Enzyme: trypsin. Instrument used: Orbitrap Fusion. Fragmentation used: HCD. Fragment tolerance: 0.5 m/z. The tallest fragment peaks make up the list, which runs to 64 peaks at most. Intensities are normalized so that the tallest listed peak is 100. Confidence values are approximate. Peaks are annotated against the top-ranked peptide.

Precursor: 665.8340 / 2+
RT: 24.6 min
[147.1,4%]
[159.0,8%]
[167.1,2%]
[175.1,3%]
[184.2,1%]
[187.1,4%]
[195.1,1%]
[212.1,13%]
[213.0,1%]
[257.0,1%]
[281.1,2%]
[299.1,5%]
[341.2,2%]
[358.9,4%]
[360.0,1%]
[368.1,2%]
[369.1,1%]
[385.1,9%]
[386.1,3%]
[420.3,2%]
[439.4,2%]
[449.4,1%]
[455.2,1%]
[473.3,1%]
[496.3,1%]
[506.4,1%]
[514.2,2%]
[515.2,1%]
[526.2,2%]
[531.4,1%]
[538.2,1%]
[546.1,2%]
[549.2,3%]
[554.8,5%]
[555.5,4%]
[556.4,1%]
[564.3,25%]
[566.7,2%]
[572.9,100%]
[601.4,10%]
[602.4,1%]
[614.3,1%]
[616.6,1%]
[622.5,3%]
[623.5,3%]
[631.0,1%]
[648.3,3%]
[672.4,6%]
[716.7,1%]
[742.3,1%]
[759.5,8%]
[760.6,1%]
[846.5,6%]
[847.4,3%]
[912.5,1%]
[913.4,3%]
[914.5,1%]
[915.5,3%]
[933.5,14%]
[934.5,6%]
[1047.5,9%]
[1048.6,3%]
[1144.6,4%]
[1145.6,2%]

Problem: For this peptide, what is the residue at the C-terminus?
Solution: That is arginine (R).

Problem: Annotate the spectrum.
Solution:
m/z 175.1: y1
m/z 385.1: y3
m/z 601.4: y5
m/z 672.4: y6
m/z 759.5: y7
m/z 846.5: y8
m/z 933.5: y9
m/z 1047.5: y10
m/z 1144.6: y11
m/z 572.9: y11^2
m/z 622.5: y12^2
m/z 187.1: b2
m/z 368.1: y3-NH3
m/z 915.5: y9-H2O
m/z 159.0: a2
m/z 386.1: y3 iso1
m/z 602.4: y5 iso1
m/z 760.6: y7 iso1
m/z 847.4: y8 iso1
m/z 934.5: y9 iso1
m/z 1048.6: y10 iso1
m/z 1145.6: y11 iso1

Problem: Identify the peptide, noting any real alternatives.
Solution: SVPNSSSASEPIR
ID confidence: 0.99
Lower-ranked matches: none